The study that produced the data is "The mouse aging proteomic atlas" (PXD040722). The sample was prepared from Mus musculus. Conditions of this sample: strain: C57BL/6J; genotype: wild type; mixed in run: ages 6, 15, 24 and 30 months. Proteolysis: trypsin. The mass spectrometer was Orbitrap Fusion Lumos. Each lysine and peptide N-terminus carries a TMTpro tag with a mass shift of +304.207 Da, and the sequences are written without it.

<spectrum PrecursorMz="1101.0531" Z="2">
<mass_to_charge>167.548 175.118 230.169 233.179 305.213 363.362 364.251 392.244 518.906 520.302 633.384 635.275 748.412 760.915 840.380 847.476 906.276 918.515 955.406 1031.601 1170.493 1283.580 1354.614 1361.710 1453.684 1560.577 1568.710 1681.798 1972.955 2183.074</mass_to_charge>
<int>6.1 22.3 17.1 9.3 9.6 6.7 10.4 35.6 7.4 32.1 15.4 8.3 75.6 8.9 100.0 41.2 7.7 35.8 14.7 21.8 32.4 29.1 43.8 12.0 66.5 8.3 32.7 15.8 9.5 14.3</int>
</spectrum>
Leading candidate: SQIDVALSQDSTYQGER
Confidence: very strong
Other candidates: none close
Mods: only the fixed ones | Elemental formula: C86[13C]7H150N24[15N]2O35 | Precursor mass error: -0.7 ppm | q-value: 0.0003 | From protein: Regulator of nonsense transcripts 1 (Upf1, Q9EPU0) | Residues: 1095-1111 | Measured neutral mass: 2200.092 Da
Fragment annotation: y1 at 175.118; intact tag at 305.213; a1 at 364.251; b1 at 392.244; b2 at 520.302; b3 at 633.384; y5-NH3 at 635.275; b4 at 748.412; y7 at 840.380; b5 at 847.476; b6 at 918.515; y8 at 955.406; b7 at 1031.601; y10 at 1170.493; y11 at 1283.580; y12 at 1354.614; b10 at 1361.710; y13 at 1453.684; y14 at 1568.710; y15 at 1681.798